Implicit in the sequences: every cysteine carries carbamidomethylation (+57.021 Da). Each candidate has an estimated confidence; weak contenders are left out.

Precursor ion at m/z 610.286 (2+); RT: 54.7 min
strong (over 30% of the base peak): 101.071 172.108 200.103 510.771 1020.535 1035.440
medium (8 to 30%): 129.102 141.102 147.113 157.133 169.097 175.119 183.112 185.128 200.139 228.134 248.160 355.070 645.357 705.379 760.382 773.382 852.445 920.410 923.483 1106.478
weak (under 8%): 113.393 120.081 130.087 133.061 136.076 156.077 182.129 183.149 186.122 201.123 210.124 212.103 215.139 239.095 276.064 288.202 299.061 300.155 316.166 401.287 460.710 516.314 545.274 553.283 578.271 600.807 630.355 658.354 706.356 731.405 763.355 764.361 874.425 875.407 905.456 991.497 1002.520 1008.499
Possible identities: {"IADCDEDLLR": "99%"}
Elemental formula: C49H82N14O20S
Intensity explained: 23%
Protein match: SET domain-containing protein (AXG93_3932s1050, A0A176VJ79)
Protein positions: 158-167
Organism: Marchantia polymorpha
Ion assignments: 175.119 = y1, 288.202 = y2, 401.287 = y3, 516.314 = y4, 645.357 = y5, 760.382 = y6, 920.410 = y7, 460.710 = y7^2+, 1035.440 = y8, 1106.478 = y9, 185.128 = b2, 300.155 = b3, 157.133 = a2

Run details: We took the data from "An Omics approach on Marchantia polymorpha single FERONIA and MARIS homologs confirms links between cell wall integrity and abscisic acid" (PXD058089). Sample source (organism): Marchantia polymorpha. Digestion enzyme: trypsin. Instrument and fragmentation method: Q Exactive Plus, HCD.